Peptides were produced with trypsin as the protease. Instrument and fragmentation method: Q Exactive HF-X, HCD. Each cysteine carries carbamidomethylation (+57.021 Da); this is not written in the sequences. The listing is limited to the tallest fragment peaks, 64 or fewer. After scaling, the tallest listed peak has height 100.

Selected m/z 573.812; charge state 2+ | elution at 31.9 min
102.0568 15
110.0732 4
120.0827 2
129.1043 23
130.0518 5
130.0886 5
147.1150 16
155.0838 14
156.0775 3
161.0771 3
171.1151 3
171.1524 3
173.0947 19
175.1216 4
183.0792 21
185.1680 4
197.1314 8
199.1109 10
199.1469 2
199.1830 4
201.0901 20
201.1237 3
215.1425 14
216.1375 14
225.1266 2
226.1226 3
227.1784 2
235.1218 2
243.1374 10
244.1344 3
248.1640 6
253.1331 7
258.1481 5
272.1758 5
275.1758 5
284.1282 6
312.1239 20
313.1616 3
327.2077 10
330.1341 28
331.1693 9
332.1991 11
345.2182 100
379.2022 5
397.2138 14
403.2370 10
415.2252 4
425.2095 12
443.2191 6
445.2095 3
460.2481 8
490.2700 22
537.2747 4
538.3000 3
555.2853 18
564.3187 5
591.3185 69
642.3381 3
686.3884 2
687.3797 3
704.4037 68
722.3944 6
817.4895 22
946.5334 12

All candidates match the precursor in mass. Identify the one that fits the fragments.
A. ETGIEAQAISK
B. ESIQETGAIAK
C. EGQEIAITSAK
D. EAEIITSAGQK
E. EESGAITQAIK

Answer: D (EAEIITSAGQK). b and y ions matched in the spectrum: 1 for A, 1 for B, 1 for C, 12 for D and 1 for E.

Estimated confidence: confident, 99%
Explained peaks:
a1	102.0568
y1-H2O	129.1043
y1-NH3	130.0886
y1	147.1150
a2	173.0947
b2-H2O	183.0792
internal IT-H2O	197.1314
internal II-CO	199.1830
b2	201.0901
internal IT	215.1425
internal EI-H2O	225.1266
internal II	227.1784
internal EI	243.1374
y2-NH3	258.1481
y2	275.1758
b3-H2O	312.1239
b3	330.1341
y3	332.1991
y4	403.2370
a4	415.2252
b4-H2O	425.2095
b4	443.2191
y5	490.2700
b5-H2O	538.3000
y6	591.3185
y7-H2O	686.3884
y7-NH3	687.3797
y7	704.4037
y8	817.4895
y9	946.5334